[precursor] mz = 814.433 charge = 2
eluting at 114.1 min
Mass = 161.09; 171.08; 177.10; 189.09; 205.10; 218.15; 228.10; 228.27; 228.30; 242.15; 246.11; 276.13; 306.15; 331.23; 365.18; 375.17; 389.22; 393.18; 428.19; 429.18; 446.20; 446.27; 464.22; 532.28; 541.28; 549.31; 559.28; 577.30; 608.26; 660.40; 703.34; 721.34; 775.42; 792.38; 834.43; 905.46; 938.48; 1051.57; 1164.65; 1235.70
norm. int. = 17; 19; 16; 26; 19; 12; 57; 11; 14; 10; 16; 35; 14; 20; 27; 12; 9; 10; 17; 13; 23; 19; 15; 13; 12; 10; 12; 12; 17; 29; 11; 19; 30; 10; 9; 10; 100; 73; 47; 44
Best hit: STGFALIYDTLDLAK
Confidence in the match: 99%
Next best: none in contention
Formula: C75H118N16O24
Theoretical neutral mass: 1626.8505 Da
Matched intensity: 79%
Bond coverage: 11 of 14
Source protein: 40S ribosomal protein S24 (RpS24, Q6PUF7)
Residues: 70-84
Species: Bombyx mori
Precursor neutral mass: 1626.851 Da
Stretches of unproven order: S1-T2, T10-L11, A14-K15
What each peak is:
m/z 218.15: y2
m/z 331.23: y3
m/z 446.27: y4
m/z 660.40: y6
m/z 775.42: y7
m/z 938.48: y8
m/z 1051.57: y9
m/z 1164.65: y10
m/z 1235.70: y11
m/z 189.09: b2
m/z 246.11: b3
m/z 393.18: b4
m/z 464.22: b5
m/z 577.30: b6
m/z 171.08: b2-H2O
m/z 228.10: b3-H2O
m/z 375.17: b4-H2O
m/z 559.28: b6-H2O
m/z 161.09: a2
m/z 365.18: a4
m/z 549.31: a6
m/z 177.10: int. GF-CO
m/z 205.10: int. GF
m/z 276.13: int. GFA
m/z 306.15: int. TGF
m/z 389.22: int. GFAL

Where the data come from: In terms of species, the sample is from Bombyx mori. Recorded for this sample: material: whole animal; time: pupa, day 3 post-pupation; stage: pupa. Digestion of the proteins employed trypsin. MS instrument: Orbitrap Exploris 480 | fragmentation: HCD.